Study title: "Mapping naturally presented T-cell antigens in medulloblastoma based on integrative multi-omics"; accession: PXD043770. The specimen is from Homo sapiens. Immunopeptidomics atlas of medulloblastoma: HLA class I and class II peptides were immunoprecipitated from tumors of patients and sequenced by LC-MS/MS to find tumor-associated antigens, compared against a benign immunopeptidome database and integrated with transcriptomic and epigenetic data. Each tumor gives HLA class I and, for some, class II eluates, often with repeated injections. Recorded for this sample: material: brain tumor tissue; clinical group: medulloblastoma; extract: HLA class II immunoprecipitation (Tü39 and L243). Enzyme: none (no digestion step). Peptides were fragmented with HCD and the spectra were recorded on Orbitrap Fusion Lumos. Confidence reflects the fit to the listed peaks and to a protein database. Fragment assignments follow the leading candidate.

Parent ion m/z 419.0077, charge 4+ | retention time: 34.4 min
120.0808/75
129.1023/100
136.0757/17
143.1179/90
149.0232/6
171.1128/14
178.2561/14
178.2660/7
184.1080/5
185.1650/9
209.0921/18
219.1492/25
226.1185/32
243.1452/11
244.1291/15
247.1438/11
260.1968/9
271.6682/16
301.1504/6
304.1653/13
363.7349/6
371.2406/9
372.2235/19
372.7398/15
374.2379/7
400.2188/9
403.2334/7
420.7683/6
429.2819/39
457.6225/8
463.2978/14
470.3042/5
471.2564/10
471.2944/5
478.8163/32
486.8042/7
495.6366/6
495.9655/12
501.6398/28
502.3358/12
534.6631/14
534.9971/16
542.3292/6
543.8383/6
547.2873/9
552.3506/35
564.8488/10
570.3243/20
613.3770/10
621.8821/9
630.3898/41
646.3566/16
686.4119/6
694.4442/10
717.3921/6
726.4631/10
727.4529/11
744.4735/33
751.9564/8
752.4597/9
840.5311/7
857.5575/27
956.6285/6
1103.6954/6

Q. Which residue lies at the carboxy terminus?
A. Leucine or isoleucine (L/I).

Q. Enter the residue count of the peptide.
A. Length: 15 residues.

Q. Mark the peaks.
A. 143.1179 a2+, 120.0808 Imm-F, 630.3898 y11++, 429.2819 y7++, 552.3506 y9++, 744.4735 y6+, 478.8163 y8++, 501.6398 y13+++, 857.5575 y7+, 219.1492 int VF-CO, 570.3243 b6+, 534.9971 y14+++ M+1, 372.7398 y6++, 244.1291 int DK, 171.1128 b2+, 534.6631 y14+++, 463.2978 y12+++, 304.1653 int GVF, 502.3358 y4+, 247.1438 int VF, 243.1452 int NK, 727.4529 y6-NH3+, 694.4442 y12++, 471.2564 b5+, 621.8821 y11-NH3++, 400.2188 b8-NH3++, 752.4597 y13++ M+1, 260.1968 y2+, 371.2406 int NKK, 751.9564 y13++, 403.2334 int GVFV, 374.2379 y3+, 840.5311 y7-NH3+, 420.7683 y7-NH3++, 543.8383 y9-NH3++, 542.3292 a6+, 301.1504 int DKG, 717.3921 b7+, 956.6285 y8+, 1103.6954 y9+, 470.3042 y8-NH3++

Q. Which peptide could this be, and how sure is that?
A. AVDKGVFVLNKKNKL (99%)

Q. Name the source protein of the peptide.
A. Complement C3 (C3, P01024), residues 597 to 611 (other genes whose proteins hold it: 1).

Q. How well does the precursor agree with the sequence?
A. Calculated m/z: 419.0082; error: -1.1 ppm.

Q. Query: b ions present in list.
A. b2, b5, b6 and b7.